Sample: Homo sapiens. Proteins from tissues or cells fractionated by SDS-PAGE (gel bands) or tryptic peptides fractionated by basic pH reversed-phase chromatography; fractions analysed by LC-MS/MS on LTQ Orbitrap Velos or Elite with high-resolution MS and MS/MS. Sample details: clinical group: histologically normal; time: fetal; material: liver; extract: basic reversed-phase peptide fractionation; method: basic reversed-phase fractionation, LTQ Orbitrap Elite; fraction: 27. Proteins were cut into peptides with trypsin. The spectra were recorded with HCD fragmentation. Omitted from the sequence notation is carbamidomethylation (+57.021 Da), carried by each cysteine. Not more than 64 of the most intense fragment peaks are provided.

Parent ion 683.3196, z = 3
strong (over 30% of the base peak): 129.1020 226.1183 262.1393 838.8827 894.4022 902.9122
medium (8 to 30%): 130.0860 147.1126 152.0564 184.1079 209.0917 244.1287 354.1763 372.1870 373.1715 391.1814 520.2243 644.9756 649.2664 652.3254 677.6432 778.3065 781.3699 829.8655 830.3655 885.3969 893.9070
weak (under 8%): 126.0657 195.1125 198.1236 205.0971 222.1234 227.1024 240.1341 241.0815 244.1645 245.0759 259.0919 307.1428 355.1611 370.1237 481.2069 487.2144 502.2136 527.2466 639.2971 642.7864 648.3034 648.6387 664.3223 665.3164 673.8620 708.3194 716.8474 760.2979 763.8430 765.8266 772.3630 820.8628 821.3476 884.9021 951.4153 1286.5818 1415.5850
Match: DKQDEEQRLKEEEEDK (99%)
Modified residues: none; Formula: C82H134N24O37; Monoisotopic mass: 2046.9342 Da; Mass error: +1.4 ppm; Intensity explained: 77%; Protein: Calreticulin (CALR, P27797); Precursor neutral mass: 2046.937 Da; Residues the ladder does not order: Q7-K10
Identified fragments: {"129.1020": "y1-H2O", "130.0860": "y1-NH3", "147.1126": "y1", "226.1183": "b2-H2O", "227.1024": "b2-NH3", "241.0815": "internal EE-H2O", "244.1287": "b2", "245.0759": "internal DE", "259.0919": "internal EE", "262.1393": "y2", "354.1763": "b3-H2O", "355.1611": "b3-NH3", "372.1870": "b3", "373.1715": "y3-H2O", "391.1814": "y3", "487.2144": "b4", "502.2136": "y4-H2O", "520.2243": "y4", "644.9756": "y15 3+", "649.2664": "y5", "652.3254": "y10 2+", "677.6432": "precursor-NH3 3+", "716.8474": "y11 2+", "760.2979": "y6-H2O", "772.3630": "y12-H2O 2+", "778.3065": "y6", "781.3699": "y12 2+", "830.3655": "y13-NH3 2+", "838.8827": "y13 2+", "884.9021": "b14-H2O 2+", "885.3969": "b14-NH3 2+", "893.9070": "b14 2+", "894.4022": "y14-NH3 2+", "902.9122": "y14 2+", "951.4153": "b15 2+"}